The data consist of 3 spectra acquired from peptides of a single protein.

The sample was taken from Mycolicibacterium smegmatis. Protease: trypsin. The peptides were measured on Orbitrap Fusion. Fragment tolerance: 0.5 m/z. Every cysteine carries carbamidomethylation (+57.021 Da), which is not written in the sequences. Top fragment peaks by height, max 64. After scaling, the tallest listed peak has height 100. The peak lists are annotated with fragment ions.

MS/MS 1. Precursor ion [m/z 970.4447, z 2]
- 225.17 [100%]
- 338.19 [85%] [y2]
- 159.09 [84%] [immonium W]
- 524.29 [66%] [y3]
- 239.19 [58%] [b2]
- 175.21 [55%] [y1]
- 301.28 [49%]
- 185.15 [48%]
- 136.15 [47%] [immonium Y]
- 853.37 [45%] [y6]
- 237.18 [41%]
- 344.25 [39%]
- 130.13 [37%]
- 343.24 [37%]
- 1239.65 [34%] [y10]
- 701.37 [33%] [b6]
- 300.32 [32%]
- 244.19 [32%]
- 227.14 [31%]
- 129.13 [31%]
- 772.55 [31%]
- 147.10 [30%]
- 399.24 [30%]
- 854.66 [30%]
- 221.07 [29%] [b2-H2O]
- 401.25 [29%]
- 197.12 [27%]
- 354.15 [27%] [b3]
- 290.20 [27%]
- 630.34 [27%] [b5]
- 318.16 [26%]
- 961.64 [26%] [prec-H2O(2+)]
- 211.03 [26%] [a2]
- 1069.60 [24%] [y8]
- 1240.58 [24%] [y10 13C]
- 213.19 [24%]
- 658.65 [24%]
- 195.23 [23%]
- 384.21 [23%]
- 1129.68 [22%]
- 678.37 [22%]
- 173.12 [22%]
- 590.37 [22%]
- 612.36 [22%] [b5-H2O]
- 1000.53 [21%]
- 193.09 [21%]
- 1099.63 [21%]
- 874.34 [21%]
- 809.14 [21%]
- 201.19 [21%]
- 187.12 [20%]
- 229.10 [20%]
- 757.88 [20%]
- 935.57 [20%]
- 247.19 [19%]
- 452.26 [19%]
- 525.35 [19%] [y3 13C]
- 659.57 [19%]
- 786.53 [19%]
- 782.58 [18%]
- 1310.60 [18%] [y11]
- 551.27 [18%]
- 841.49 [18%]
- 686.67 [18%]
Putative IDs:
- HTDFEAGLTDTIDWYR | 99%

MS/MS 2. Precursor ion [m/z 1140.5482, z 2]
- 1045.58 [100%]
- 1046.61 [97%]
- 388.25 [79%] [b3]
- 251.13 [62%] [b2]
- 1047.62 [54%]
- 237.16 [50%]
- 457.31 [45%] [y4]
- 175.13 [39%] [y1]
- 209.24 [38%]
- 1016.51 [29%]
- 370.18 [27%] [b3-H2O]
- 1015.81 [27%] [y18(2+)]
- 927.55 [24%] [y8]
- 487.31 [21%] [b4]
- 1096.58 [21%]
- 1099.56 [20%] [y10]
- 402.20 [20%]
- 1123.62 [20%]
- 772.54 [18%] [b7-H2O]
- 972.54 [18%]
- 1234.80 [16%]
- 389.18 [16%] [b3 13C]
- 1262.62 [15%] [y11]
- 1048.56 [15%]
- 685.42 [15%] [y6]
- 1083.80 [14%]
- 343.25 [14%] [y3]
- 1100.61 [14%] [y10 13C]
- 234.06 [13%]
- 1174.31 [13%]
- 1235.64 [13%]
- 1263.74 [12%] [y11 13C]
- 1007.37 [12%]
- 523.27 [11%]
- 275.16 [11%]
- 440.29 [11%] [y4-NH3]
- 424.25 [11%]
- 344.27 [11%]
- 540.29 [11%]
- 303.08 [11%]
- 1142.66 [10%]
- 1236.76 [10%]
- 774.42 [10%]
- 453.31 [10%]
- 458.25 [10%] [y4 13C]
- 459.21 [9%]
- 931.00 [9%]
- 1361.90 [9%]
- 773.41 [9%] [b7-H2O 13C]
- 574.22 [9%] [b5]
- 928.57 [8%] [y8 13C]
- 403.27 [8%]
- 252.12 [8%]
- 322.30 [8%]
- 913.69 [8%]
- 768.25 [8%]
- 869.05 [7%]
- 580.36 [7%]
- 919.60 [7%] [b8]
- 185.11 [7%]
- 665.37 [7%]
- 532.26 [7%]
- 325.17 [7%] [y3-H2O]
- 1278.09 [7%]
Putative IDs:
- LHHVSTDEVYGDLELDNPAR | 99%

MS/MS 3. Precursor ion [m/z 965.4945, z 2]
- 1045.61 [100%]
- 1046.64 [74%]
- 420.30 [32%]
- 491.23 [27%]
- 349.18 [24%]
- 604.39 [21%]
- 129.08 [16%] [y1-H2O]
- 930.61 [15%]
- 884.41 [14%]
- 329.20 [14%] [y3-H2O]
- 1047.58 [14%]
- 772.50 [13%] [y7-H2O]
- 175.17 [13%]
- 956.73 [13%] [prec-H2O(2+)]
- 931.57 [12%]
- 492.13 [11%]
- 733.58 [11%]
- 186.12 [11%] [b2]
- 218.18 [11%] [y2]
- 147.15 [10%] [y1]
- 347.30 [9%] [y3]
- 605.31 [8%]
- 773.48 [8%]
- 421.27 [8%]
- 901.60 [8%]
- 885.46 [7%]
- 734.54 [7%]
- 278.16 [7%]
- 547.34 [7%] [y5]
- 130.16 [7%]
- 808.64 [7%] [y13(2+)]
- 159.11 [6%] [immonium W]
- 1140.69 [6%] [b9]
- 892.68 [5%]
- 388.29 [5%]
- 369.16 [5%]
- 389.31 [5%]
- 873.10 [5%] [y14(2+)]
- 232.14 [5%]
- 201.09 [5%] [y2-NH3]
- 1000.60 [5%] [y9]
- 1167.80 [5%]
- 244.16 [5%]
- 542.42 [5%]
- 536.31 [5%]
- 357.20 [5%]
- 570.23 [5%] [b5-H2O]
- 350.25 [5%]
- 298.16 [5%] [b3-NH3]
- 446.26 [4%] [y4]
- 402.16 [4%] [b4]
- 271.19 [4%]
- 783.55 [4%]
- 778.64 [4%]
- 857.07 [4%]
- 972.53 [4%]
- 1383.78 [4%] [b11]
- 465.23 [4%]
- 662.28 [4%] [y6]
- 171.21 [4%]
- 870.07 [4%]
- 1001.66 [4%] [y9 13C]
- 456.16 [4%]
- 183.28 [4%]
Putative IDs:
- ANESWWRPLKDTVEAK | 99%

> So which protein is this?
dTDP-glucose 4,6-dehydratase (rmlB, A0QSK6).

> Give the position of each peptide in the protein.
LHHVSTDEVYGDLELDNPAR (115-134), HTDFEAGLTDTIDWYR (294-309), ANESWWRPLKDTVEAK (310-325).

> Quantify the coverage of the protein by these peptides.
covered=52; length=331 residues; coverage=16%